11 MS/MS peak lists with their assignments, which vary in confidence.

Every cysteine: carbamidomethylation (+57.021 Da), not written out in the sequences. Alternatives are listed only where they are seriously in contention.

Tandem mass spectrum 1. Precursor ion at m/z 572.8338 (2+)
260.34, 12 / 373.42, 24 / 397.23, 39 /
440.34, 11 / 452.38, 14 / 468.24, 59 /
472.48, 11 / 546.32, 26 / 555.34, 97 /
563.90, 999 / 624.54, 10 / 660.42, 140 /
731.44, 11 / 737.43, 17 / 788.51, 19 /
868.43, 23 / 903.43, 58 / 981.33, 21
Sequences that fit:
1. QIDGASTVLLK: almost certain
Annotation: 373.42 [y3], 660.42 [y6], 903.43 [y9], 397.23 [b4-NH3], 468.24 [b5-NH3], 868.43 [b9-NH3], 981.33 [b10-NH3], 555.34 [b6-NH3 or y5-H2O], 563.90 [prec-H2O^2]

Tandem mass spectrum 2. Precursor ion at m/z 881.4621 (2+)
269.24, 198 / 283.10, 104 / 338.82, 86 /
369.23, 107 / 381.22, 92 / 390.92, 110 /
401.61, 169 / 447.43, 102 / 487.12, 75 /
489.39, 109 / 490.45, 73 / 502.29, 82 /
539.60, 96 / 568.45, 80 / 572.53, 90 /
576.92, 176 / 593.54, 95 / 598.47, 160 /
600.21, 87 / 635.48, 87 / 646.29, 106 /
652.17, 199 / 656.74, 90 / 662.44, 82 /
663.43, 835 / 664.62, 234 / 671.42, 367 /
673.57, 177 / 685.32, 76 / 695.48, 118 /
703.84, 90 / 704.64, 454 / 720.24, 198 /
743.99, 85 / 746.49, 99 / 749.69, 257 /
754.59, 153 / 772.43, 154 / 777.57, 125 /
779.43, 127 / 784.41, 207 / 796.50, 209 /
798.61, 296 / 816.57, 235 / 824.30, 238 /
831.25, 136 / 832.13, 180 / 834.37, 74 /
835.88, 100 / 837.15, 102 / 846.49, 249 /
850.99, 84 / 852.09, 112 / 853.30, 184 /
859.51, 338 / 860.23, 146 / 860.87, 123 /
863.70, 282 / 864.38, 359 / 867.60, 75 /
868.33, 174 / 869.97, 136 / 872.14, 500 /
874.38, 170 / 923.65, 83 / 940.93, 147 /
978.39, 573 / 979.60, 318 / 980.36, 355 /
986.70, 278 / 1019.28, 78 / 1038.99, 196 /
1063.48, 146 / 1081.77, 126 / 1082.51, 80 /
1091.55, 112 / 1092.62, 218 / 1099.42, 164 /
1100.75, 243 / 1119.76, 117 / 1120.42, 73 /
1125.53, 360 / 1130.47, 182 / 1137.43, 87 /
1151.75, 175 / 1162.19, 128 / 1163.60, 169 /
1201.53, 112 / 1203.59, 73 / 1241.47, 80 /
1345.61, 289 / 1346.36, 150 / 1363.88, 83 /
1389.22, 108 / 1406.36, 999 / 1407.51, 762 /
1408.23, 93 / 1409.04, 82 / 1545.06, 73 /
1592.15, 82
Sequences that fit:
1. VAGGAPFALTTISSAGGER: almost certain
Annotation: 489.39 [y5], 663.43 [y7], 978.39 [y10], 1091.55 [y11], 1406.36 [y14], 703.84 [y14^2], 796.50 [y17^2], 832.13 [y18^2], 600.21 [b7], 671.42 [b8], 784.41 [b9], 986.70 [b11], 867.60 [b10-H2O], 646.29 [y7-NH3 or y13-H2O^2], 872.14 [prec-H2O^2], 664.62 [y7+i], 1407.51 [y14+i]

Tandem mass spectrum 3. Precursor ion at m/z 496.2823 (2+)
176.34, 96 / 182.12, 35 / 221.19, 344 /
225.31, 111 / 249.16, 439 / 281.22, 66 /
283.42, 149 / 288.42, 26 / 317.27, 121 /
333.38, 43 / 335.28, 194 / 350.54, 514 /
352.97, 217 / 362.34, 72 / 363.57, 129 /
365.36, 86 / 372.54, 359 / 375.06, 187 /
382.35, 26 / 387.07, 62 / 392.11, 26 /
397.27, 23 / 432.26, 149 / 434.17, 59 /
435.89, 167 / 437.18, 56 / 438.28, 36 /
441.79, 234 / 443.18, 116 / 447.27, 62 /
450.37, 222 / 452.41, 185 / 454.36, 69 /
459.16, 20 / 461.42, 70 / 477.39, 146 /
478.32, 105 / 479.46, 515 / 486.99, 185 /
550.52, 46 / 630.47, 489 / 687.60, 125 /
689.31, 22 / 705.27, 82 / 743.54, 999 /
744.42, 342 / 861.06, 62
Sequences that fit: unidentified

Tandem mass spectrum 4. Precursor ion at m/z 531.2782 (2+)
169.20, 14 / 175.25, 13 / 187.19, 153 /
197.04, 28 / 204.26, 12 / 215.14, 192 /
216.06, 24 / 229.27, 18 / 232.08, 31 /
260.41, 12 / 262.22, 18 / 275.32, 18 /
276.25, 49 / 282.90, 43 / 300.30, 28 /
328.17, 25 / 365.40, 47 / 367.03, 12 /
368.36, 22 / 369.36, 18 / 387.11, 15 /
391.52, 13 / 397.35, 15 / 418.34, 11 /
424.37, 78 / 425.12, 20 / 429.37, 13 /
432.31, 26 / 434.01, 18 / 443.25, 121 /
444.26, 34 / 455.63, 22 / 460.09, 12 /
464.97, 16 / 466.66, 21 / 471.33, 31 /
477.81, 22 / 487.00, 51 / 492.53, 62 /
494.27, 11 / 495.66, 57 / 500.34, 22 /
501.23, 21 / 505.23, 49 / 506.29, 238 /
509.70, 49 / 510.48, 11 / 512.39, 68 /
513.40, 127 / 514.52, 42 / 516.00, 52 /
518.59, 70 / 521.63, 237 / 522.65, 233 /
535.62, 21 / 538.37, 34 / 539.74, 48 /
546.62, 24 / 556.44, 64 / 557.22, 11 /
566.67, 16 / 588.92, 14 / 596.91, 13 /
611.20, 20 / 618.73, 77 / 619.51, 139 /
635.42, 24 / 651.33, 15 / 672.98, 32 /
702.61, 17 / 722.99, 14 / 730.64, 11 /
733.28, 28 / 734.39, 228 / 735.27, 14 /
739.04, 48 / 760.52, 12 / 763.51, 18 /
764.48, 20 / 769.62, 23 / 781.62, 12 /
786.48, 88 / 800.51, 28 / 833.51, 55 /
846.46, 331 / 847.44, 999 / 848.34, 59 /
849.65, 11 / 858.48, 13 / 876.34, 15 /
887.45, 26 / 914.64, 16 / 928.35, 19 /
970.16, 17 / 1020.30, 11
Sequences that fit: no peptide assigned

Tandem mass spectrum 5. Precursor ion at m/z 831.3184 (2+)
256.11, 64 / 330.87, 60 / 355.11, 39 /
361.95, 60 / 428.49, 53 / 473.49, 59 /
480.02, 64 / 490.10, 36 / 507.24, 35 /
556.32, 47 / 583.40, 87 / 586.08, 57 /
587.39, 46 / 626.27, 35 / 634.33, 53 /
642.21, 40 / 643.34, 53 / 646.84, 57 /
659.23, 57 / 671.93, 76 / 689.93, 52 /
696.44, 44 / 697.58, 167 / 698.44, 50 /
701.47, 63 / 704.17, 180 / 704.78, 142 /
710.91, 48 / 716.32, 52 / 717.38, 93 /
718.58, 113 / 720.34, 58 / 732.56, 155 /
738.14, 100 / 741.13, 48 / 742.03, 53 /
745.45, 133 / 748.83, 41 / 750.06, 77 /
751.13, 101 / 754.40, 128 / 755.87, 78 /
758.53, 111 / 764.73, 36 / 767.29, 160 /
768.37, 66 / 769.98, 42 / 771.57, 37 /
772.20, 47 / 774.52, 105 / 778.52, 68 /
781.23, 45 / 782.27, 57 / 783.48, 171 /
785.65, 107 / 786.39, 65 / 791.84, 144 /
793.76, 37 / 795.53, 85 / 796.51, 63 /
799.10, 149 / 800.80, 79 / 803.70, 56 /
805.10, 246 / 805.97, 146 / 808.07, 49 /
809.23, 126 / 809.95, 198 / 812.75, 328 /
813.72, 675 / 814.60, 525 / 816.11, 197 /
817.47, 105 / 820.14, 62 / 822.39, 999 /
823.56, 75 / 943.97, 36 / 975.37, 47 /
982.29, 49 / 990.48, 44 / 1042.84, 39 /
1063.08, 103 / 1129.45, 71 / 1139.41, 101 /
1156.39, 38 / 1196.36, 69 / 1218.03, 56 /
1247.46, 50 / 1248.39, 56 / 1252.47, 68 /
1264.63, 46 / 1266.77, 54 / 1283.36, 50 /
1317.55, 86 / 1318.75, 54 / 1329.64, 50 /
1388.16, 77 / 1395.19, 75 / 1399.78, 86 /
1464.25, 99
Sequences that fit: none found

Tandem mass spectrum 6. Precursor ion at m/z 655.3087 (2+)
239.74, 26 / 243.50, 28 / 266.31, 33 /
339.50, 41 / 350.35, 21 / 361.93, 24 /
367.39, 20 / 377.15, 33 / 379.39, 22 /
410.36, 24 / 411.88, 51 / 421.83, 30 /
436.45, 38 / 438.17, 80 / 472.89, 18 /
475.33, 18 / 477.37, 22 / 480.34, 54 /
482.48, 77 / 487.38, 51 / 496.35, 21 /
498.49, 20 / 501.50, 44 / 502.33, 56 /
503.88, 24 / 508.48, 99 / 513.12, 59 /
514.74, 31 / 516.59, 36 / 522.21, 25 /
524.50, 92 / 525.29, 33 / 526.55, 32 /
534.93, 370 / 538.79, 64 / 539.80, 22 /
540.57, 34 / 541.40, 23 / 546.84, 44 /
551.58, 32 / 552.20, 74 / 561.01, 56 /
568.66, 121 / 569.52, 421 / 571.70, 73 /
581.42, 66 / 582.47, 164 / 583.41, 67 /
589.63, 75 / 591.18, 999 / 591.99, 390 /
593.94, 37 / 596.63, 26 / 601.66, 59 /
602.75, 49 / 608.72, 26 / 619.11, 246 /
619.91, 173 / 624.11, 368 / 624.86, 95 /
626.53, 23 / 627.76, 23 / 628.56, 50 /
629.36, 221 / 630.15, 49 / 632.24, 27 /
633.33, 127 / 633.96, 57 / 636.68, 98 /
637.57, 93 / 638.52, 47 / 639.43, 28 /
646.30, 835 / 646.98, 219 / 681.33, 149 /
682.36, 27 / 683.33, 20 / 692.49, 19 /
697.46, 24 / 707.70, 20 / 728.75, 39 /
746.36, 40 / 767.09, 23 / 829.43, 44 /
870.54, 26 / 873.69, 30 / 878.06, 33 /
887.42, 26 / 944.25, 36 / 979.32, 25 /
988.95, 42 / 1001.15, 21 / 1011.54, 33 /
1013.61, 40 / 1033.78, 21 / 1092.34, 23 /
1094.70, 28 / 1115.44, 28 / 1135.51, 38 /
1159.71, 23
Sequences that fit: no confident match

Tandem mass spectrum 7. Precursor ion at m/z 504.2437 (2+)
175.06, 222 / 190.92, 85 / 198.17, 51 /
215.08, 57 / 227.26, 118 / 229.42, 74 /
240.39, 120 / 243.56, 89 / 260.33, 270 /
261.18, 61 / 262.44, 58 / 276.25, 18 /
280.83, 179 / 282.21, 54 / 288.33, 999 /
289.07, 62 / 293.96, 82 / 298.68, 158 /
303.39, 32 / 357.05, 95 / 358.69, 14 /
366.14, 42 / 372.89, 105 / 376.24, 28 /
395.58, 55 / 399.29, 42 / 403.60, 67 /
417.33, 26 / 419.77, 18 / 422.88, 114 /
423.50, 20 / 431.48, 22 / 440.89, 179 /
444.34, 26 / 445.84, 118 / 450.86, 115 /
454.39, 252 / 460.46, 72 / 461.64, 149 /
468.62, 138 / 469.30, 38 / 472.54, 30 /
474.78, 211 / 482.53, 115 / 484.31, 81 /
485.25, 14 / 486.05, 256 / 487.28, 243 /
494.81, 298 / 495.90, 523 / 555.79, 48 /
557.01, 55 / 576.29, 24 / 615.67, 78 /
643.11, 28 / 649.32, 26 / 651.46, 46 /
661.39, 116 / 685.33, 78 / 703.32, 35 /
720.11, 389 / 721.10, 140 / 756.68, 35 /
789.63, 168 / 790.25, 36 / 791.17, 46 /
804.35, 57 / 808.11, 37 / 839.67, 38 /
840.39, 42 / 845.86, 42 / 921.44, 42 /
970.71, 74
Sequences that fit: no reliable match

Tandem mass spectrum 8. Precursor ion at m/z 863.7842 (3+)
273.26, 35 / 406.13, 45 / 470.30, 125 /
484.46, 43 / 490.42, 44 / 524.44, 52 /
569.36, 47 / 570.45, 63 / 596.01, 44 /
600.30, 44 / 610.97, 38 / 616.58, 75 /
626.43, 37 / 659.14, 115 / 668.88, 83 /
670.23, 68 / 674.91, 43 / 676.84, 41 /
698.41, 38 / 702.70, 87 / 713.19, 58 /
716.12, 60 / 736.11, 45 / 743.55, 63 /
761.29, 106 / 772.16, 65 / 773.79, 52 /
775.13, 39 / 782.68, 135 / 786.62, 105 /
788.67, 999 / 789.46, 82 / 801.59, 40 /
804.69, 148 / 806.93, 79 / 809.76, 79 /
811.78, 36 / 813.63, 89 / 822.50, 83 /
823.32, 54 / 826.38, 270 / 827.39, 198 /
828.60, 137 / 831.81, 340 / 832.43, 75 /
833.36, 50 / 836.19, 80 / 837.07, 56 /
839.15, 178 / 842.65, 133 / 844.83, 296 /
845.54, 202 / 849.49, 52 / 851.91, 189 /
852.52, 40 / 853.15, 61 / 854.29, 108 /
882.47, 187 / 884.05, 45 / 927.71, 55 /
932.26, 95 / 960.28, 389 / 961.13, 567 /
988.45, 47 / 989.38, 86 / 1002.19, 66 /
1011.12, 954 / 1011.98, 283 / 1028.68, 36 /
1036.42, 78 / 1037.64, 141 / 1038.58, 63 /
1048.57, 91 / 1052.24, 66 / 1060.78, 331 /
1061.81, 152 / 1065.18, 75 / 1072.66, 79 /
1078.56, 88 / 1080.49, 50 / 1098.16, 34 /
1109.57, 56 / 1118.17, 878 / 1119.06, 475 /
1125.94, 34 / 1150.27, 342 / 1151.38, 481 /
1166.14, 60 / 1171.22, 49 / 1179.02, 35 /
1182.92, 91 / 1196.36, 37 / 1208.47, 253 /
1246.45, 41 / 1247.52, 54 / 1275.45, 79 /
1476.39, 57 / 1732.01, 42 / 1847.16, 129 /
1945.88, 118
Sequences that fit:
1. IIKDVTGVTPNTFRPPYGDIDDR: almost certain
Annotation: 524.44 [y9^2], 831.81 [y14^2], 882.47 [y15^2], 932.26 [y16^2], 960.28 [y17^2], 1011.12 [y18^2], 1060.78 [y19^2], 1118.17 [y20^2], 788.67 [y21^3], 470.30 [b4], 569.36 [b5], 670.23 [b6], 927.71 [b9], 772.16 [b14^2], 1150.27 [b21^2], 1208.47 [b22^2], 826.38 [b8 or y22^3]

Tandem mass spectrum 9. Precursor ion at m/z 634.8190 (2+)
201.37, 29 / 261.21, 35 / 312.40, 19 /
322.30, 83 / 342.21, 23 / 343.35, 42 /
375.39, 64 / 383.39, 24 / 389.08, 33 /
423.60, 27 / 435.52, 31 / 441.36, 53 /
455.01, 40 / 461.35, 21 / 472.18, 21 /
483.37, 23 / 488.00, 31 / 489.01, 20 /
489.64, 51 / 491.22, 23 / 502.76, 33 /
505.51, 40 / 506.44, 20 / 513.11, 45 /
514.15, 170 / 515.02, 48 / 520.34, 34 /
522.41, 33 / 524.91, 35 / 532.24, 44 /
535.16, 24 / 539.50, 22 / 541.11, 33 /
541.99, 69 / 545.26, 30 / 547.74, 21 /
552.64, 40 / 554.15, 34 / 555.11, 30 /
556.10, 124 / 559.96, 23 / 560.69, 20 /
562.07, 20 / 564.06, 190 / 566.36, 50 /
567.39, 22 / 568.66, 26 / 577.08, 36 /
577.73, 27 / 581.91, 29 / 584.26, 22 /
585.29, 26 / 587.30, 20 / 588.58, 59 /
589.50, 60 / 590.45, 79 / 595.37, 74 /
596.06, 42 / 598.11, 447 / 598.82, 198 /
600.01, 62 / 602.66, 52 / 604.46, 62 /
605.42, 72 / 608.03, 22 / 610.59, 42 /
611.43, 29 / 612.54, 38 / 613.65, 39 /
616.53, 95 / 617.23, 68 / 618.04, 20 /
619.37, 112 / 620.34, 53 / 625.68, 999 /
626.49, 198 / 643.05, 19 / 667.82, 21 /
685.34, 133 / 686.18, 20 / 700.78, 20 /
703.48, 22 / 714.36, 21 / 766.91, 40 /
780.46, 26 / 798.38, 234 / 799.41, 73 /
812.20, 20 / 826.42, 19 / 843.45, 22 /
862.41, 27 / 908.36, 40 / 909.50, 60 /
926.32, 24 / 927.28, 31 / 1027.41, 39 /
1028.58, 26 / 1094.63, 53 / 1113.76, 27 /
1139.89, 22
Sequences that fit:
1. AAVTQLEDEHR: almost certain
Annotation: 441.36 [y3], 556.10 [y4], 685.34 [y5], 798.38 [y6], 1027.41 [y8], 514.15 [y8^2], 564.06 [y9^2], 584.26 [b6], 1094.63 [b10], 780.46 [y6-H2O], 566.36 [b6-H2O], 625.68 [prec-H2O^2], 686.18 [y5+i], 799.41 [y6+i], 1028.58 [y8+i]

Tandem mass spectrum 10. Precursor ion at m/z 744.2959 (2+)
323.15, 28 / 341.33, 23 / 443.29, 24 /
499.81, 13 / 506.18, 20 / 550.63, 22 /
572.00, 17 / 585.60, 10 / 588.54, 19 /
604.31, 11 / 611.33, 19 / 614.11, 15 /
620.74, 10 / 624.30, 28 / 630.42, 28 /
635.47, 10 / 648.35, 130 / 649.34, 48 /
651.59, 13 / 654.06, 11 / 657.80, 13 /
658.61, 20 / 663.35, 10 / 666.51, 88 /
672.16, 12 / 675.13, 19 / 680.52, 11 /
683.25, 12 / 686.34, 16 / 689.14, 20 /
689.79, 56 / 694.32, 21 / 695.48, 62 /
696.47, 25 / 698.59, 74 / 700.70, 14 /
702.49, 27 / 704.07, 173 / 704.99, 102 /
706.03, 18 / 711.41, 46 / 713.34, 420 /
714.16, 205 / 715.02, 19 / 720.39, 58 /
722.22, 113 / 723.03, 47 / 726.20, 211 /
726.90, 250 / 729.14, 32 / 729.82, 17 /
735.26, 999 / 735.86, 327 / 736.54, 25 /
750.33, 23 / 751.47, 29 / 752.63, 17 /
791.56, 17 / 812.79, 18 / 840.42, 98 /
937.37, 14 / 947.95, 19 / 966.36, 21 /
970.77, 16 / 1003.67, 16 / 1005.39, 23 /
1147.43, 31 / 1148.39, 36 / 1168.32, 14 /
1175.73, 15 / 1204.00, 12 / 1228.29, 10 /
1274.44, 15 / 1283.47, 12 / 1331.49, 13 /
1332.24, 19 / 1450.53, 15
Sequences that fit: no confident match

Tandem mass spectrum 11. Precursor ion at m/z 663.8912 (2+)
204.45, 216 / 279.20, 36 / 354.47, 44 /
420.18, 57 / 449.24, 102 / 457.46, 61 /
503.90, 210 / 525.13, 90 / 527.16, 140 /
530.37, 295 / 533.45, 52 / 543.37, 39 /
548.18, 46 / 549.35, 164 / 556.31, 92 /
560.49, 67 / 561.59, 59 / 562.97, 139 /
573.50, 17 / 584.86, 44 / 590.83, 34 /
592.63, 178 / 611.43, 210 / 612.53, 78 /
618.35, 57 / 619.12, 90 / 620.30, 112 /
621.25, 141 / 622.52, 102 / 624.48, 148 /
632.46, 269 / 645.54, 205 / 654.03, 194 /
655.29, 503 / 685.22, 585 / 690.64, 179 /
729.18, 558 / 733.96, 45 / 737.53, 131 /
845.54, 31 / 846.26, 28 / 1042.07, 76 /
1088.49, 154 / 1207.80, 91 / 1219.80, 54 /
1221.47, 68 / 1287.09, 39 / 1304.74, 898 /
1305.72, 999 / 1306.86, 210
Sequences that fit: not identified

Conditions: The specimen is from Serendipita vermifera MAFF 305830. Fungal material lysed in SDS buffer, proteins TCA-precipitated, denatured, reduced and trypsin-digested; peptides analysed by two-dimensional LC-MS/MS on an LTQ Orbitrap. The proteins were cleaved with trypsin. MS2 resolution: low (0.5 m/z tolerance).